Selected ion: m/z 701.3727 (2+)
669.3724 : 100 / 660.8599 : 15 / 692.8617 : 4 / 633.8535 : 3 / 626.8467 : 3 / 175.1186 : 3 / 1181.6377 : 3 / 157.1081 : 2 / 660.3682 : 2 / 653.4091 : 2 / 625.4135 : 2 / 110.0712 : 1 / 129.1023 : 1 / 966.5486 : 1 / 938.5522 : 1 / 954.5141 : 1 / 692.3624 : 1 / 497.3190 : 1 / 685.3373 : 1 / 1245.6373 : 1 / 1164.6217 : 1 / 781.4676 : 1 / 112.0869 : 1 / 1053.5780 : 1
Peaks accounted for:
669.3724	precursor-CH4SO(2+)
692.8617	precursor-NH3(2+)
175.1186	y1
1181.6377	y12-CH4SO
157.1081	y1-H2O
653.4091	b6
625.4135	a6
966.5486	b10
938.5522	a10
954.5141	y10-CH4SO
692.3624	precursor-H2O(2+)
497.3190	b4
685.3373	y7-CH4SO
1245.6373	y12
781.4676	b8
112.0869	immonium R-NH3
1053.5780	y11-CH4SO
First choice: RQVIGVGAGQM[Oxidation]NR
Certainty: 0.90
Modified residues: oxidation on M11; Chemical formula: C56H100N22O18S; Theoretical neutral mass: 1400.7307 Da; Bond coverage: 6 of 12; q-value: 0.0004; Source protein: Bifunctional purine biosynthesis protein PurH (purH, A0A857DFQ9); Residues whose order the peaks leave open: Q2-I4, G5-V6, G7-A8, G9-Q10, M11-N12

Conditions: Species of origin: Dehalobacter restrictus. For digestion, trypsin was used. The measurements used Orbitrap Exploris 480 as the mass spectrometer and HCD for fragmentation.